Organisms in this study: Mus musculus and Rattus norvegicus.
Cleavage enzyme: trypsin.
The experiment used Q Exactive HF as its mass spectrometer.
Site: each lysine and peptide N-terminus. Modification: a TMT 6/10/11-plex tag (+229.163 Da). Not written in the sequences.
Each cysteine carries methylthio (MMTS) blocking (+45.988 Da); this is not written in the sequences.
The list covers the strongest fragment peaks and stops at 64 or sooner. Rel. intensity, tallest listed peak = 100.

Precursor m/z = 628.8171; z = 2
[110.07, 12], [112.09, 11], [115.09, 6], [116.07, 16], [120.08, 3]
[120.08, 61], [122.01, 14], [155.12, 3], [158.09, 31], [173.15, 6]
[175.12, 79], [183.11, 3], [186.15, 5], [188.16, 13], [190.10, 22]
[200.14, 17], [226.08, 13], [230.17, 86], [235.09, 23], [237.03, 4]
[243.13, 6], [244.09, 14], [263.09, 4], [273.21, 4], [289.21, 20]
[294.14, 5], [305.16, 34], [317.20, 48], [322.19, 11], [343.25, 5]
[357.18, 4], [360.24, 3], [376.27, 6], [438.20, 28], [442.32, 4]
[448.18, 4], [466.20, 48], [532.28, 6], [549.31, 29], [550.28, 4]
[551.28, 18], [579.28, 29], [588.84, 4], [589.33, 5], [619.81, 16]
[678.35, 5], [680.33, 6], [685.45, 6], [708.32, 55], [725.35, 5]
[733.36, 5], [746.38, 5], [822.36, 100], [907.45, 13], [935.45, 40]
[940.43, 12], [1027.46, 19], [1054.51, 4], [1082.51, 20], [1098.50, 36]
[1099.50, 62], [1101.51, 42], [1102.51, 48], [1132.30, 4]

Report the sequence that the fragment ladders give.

The neutral mass of the precursor (m/z 628.8171, 2+) is 1255.620 Da.

y series (read from the C-terminus; start 19.018, water plus a proton):
y1 175.12: +156.10 = R
y2 322.19: +147.07 = F
y4 549.31: +227.12 = a mass that would fit A + R, or L/I + N, or Q + V
y5 678.35: +129.04 = E
y7 940.43: +262.08 = a mass that would fit C(+45.99) + L/I, or D + F, or D + M(+15.99), or M + M
Gap between the last y ion and the whole peptide (MH+): 316.20 = S with the terminal +229.16

b ladder from the N-terminus, baseline proton = 1.007:
b1 317.20: +316.19 = S with the terminal +229.16
b2 466.20: +149.00 = C(+45.99)
b3 579.28: +113.08 = L/I
b4 708.32: +129.04 = E
b5 822.36: +114.04 = N
b6 935.45: +113.09 = L/I
b7 1082.51: +147.06 = F
Remainder from the last b ion to MH+ minus water: 156.11 = R

Peptide match SCIENIFR; calc. mass 1255.626 Da. The mass differences alone cannot distinguish L from I.

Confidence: confident, 99%
What each peak is: b5 (822.36), whole tag (230.17), y1 (175.12), imm(F) (120.08), b4 (708.32), b1 (317.20), b2 (466.20), b6 (935.45), y2-NH3 (305.16), y1-NH3 (158.09), b3 (579.28), y4 (549.31), a2 (438.20), internal CI-CO (235.09), b7 (1082.51), a1 (289.21), a3 (551.28), p-H2O++ (619.81), internal EN (244.09), a6 (907.45), internal EN-H2O (226.08), y7 (940.43), y2 (322.19), imm(R-NH3) (112.09), y4-NH3 (532.28), internal IE (243.13), a4 (680.33), y5 (678.35), internal CI (263.09), internal IEN (357.18), b2-H2O (448.18)